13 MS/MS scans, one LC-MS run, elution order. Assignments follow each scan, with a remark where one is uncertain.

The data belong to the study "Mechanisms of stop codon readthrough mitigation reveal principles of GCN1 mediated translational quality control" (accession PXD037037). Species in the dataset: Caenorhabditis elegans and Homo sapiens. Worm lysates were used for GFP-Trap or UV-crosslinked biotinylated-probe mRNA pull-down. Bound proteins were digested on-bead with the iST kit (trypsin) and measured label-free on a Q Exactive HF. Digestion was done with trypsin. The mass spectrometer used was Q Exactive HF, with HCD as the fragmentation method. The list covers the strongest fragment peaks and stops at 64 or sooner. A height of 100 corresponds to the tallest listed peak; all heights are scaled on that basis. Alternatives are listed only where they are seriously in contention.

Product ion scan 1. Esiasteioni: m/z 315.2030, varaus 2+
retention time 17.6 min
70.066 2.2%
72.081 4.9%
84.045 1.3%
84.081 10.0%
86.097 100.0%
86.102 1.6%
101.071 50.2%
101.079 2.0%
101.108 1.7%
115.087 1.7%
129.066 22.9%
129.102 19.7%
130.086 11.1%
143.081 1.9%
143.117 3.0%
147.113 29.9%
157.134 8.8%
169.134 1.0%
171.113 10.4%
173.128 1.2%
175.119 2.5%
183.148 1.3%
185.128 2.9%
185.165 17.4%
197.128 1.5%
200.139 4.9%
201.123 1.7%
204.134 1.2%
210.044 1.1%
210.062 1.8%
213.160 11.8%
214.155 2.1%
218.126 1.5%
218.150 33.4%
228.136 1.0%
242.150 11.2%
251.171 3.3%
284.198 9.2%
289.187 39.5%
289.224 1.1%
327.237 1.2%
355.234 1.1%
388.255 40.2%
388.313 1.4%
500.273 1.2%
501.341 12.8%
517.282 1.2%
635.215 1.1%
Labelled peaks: no assignments
Call: not identified
Neutral mass: 628.391 Da

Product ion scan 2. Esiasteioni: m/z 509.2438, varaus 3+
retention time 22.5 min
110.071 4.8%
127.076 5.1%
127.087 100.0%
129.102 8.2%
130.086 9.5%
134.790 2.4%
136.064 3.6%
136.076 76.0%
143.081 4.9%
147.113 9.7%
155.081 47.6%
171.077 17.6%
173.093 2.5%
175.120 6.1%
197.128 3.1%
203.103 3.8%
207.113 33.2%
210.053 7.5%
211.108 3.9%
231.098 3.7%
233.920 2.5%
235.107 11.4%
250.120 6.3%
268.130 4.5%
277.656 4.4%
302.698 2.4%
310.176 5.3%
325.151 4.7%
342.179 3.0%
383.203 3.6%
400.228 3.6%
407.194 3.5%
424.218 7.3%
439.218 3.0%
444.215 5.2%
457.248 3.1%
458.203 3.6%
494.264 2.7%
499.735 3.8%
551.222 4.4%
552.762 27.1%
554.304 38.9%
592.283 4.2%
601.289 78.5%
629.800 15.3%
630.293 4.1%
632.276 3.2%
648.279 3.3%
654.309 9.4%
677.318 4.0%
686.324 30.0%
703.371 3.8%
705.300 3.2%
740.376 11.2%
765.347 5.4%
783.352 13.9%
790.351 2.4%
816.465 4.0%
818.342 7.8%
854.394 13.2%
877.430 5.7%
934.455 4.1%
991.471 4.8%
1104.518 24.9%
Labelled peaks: no assignments
Call: none found
Neutral mass: 1524.710 Da

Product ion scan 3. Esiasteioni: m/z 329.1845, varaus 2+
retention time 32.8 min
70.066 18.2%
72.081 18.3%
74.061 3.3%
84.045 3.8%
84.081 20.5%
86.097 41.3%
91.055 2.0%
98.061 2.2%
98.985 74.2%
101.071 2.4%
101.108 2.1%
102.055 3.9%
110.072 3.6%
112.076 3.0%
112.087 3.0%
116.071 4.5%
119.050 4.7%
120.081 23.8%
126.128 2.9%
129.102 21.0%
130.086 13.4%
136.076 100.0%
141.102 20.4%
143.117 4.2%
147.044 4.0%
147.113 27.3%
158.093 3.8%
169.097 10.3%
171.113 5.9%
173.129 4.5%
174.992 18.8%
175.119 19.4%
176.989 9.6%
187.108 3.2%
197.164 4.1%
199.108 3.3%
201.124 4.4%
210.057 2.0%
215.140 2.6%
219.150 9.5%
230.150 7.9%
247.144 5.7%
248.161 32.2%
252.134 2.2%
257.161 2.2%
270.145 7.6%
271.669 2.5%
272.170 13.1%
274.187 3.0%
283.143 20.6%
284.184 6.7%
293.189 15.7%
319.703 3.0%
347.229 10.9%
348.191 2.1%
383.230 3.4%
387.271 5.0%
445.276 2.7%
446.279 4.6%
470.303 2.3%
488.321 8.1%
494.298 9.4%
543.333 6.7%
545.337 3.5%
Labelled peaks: no assignments
Call: not identified
Neutral mass: 656.354 Da

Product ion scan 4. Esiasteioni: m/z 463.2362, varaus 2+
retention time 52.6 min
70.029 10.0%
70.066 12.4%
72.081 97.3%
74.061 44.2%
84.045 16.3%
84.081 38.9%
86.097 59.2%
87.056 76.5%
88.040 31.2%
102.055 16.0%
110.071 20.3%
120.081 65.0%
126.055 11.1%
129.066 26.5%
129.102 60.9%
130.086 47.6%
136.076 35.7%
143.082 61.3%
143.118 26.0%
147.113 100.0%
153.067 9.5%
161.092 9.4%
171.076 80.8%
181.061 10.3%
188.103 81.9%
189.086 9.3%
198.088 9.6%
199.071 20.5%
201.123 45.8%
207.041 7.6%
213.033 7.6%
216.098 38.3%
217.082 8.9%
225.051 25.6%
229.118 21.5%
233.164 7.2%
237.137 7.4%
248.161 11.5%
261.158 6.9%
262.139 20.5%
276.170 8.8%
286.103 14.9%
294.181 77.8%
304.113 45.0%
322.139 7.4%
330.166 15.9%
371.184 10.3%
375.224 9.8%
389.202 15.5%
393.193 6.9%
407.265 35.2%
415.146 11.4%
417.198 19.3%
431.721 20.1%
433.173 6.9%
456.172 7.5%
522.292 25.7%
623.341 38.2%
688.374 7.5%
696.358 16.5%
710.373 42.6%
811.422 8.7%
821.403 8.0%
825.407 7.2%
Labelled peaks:
74.06 T immonium
84.08 K-NH3 immonium
86.10 L/I immonium
87.06 a1
88.04 D immonium
120.08 F immonium
129.10 y1-H2O
130.09 y1-NH3
147.11 y1
161.09 internal TS-CO
171.08 internal TS-H2O
188.10 a2
189.09 internal TS
198.09 b2-H2O
199.07 b2-NH3
201.12 internal DL-CO
216.10 b2
217.08 internal TD
229.12 internal DL
233.16 internal LF-CO
261.16 internal LF
276.17 y2-H2O
286.10 b3-NH3
294.18 y2
304.11 internal STD
330.17 internal TDL
407.27 y3
417.20 internal STDL
522.29 y4
623.34 y5
710.37 y6
811.42 y7
Call: NTSTDLFK
Confidence: 0.95
Next best: -
Modified residues: none
Intensity explained: 68%
Backbone bonds with an ion: 7 of 7
Neutral mass: 924.458 Da
Order not shown by the fragments: none

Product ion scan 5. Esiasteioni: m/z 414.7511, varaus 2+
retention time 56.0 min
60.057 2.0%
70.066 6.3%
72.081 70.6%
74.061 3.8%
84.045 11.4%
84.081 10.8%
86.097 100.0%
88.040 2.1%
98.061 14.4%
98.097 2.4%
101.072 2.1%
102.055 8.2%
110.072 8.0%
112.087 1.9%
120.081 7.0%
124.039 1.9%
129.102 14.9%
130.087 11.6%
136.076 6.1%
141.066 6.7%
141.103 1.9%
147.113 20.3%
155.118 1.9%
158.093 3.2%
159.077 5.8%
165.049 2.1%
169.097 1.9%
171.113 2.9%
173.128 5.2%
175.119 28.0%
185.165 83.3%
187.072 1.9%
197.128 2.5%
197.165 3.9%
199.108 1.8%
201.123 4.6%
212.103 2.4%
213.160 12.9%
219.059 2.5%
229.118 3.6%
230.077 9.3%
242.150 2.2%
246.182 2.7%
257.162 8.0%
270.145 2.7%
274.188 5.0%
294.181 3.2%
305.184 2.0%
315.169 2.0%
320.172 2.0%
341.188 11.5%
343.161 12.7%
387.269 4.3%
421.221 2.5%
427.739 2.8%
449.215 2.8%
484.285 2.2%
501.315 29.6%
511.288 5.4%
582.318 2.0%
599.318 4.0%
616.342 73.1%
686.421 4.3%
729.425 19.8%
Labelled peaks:
72.08 V immonium
86.10 L/I immonium
88.04 D immonium
112.09 R-NH3 immonium
158.09 y1-NH3
175.12 y1
185.17 a2
201.12 internal ID-CO
213.16 b2
229.12 internal ID
230.08 internal DN
257.16 y2-NH3
274.19 y2
343.16 internal IDN
387.27 y3
484.29 y4-NH3
501.32 y4
599.32 y5-NH3
616.34 y5
729.43 y6
Call: VIDNLVR
Confidence: 0.98
Next best: -
Modified residues: none
Intensity explained: 68%
Backbone bonds with an ion: 6 of 6
Neutral mass: 827.488 Da
Order not shown by the fragments: none

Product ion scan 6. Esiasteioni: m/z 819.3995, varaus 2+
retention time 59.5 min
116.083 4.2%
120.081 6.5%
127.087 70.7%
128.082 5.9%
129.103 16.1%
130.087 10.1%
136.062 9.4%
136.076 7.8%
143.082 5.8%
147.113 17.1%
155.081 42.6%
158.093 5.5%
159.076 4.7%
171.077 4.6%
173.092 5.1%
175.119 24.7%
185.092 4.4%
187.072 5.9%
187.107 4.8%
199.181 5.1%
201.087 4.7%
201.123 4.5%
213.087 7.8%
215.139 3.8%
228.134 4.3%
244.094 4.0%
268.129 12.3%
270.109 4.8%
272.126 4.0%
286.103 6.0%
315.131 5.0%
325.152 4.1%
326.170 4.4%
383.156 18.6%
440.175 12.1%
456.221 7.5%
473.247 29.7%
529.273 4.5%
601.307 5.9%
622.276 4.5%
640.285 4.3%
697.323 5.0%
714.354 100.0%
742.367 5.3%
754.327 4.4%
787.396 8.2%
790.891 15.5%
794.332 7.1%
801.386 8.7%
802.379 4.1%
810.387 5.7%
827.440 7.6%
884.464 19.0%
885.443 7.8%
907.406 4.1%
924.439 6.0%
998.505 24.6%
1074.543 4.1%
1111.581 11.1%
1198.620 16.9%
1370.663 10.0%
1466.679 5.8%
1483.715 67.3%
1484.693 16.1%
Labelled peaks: no assignments
Call: unknown
Neutral mass: 1636.784 Da

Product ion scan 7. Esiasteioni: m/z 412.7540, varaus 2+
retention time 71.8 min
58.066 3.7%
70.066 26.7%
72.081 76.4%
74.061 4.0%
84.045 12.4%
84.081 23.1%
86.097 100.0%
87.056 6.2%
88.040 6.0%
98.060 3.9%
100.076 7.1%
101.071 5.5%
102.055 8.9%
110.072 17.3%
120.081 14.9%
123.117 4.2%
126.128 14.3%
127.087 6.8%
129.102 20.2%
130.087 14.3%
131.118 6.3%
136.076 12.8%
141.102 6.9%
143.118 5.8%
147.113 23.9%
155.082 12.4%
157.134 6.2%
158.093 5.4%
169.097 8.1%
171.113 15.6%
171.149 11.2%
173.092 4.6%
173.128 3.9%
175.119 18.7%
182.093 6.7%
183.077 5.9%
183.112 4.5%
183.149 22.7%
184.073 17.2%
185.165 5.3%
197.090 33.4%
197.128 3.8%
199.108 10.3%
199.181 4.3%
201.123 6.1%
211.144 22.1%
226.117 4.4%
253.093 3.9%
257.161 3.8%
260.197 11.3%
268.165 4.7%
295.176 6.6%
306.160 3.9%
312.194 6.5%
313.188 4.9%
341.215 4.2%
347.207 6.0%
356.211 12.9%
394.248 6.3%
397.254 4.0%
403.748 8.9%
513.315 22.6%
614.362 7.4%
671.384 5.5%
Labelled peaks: no assignments
Call: unidentified
Neutral mass: 823.493 Da

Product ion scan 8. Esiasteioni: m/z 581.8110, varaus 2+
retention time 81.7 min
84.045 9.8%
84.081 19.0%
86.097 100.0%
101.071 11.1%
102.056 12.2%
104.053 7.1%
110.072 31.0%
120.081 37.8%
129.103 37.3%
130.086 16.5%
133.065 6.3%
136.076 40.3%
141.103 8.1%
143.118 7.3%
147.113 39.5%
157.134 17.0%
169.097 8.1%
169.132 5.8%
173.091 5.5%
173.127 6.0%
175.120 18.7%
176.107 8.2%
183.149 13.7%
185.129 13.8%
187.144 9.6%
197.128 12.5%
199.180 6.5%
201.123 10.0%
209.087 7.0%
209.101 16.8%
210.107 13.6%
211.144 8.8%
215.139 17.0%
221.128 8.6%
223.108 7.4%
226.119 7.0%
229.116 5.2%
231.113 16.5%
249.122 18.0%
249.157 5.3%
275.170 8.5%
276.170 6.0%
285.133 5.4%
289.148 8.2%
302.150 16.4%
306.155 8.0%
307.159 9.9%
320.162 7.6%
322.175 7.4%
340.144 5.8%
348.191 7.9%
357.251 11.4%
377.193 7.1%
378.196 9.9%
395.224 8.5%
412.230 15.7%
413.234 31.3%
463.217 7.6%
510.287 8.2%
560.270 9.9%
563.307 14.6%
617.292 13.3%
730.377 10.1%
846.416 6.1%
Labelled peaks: no assignments
Call: no confident match
Neutral mass: 1161.607 Da

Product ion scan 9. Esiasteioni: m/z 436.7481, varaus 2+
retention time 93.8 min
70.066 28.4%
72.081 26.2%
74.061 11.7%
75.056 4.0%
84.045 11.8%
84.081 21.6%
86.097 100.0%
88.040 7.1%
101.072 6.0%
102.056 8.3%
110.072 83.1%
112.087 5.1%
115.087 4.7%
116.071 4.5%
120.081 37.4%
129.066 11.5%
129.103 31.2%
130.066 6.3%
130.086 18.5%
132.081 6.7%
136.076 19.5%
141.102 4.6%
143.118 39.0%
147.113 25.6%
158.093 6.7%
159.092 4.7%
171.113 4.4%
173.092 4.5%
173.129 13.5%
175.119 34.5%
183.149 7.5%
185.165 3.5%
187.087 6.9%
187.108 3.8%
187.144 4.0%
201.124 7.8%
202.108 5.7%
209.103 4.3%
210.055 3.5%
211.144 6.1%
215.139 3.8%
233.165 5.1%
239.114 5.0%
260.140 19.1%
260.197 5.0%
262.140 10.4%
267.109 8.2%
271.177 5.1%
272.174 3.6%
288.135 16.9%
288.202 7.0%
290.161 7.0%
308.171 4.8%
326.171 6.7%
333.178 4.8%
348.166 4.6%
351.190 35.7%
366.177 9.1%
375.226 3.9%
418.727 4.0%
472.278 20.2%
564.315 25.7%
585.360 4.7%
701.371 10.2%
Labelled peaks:
70.07 P immonium
74.06 a1
84.08 K-NH3 immonium
86.10 L/I immonium
88.04 D immonium
129.10 y1-H2O
130.09 y1-NH3
147.11 y1
159.09 W immonium
260.14 a2
262.14 y2
288.14 b2
326.17 internal PLD
375.23 y3
472.28 y4
585.36 y5
Call: TWIPLDK
Confidence: 0.90
Next best: -
Modified residues: none
Intensity explained: 38%
Backbone bonds with an ion: 5 of 6
Neutral mass: 871.482 Da
Order not shown by the fragments: T1-W2

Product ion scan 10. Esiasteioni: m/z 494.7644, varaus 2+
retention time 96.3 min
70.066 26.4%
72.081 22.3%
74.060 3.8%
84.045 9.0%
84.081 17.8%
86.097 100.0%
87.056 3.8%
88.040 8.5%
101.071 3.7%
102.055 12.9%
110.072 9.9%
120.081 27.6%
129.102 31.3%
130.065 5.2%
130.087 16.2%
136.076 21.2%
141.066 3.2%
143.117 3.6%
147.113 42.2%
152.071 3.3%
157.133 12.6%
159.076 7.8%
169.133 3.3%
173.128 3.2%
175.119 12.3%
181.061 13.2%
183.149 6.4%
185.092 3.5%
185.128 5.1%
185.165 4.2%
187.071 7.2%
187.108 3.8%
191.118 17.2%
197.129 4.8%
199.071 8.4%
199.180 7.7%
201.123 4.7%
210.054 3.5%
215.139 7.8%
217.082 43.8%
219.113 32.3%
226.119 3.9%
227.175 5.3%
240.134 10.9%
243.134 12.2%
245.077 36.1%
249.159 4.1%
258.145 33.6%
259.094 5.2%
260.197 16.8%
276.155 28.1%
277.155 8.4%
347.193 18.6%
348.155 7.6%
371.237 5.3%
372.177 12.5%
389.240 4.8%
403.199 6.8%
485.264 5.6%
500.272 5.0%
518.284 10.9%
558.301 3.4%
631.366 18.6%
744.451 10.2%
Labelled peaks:
84.05 E-H2O immonium
84.08 K-NH3 immonium
86.10 L/I immonium
88.04 a1
102.06 E immonium
129.10 y1-H2O
130.09 y1-NH3
147.11 y1
217.08 a2
245.08 b2
260.20 y2
372.18 internal LEE
389.24 y3
485.26 internal EILE
500.27 y4-H2O
518.28 y4
631.37 y5
744.45 y6
Call: DEILEELK
Confidence: 0.95
Next best: -
Modified residues: none
Intensity explained: 47%
Backbone bonds with an ion: 6 of 7
Neutral mass: 987.514 Da
Order not shown by the fragments: D1-E2

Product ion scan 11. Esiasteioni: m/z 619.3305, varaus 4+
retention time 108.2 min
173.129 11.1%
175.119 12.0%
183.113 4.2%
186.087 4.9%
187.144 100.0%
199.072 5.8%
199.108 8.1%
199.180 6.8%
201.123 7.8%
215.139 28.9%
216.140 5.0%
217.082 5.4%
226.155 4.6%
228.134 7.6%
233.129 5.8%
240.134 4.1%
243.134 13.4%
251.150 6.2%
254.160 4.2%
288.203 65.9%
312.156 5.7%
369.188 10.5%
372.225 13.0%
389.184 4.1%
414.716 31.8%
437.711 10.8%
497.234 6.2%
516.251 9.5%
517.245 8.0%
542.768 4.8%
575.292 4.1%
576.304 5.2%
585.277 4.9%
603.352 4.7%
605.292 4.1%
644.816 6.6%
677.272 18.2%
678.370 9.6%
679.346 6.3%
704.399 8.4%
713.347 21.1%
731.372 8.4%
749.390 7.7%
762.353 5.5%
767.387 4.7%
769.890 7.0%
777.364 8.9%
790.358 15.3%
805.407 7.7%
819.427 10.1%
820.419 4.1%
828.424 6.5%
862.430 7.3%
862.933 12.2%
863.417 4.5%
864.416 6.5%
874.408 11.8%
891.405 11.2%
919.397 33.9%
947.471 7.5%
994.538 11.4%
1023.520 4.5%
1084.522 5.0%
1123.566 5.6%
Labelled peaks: no assignments
Call: no peptide assigned
Neutral mass: 2473.293 Da

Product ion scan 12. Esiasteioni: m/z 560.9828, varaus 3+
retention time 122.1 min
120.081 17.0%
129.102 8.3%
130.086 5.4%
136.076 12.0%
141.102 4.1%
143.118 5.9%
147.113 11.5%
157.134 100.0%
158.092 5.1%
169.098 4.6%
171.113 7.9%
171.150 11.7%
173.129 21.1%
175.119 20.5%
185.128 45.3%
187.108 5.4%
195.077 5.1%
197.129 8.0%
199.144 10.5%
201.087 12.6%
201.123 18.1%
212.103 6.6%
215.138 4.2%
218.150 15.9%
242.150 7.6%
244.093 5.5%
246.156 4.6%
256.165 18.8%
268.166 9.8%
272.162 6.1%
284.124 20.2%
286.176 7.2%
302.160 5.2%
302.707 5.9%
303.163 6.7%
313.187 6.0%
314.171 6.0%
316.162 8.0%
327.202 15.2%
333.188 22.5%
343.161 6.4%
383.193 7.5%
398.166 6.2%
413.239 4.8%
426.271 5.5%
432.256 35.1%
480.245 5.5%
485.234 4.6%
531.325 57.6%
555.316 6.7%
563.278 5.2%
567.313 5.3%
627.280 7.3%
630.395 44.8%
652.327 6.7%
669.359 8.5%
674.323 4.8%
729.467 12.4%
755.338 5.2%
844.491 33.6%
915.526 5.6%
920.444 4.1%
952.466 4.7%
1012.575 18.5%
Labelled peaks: no assignments
Call: no reliable match
Neutral mass: 1679.927 Da

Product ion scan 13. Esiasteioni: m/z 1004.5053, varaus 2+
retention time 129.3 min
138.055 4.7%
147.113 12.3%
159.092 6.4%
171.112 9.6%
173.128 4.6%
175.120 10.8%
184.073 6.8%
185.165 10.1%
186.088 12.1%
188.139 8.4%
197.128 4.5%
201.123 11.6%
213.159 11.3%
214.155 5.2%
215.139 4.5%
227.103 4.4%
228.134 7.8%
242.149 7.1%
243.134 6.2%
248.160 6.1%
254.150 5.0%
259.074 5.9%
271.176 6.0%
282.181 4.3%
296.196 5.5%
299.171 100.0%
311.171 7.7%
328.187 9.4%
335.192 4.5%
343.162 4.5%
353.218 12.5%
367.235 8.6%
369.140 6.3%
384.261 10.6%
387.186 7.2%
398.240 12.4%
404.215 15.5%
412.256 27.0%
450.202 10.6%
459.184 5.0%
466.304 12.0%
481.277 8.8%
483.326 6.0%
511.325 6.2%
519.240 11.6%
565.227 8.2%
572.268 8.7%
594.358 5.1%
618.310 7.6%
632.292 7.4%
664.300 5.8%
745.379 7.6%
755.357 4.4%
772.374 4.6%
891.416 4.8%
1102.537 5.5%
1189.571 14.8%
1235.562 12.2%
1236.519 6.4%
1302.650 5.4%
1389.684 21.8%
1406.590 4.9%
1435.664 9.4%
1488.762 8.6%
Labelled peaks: no assignments
Call: no reliable match
Neutral mass: 2006.996 Da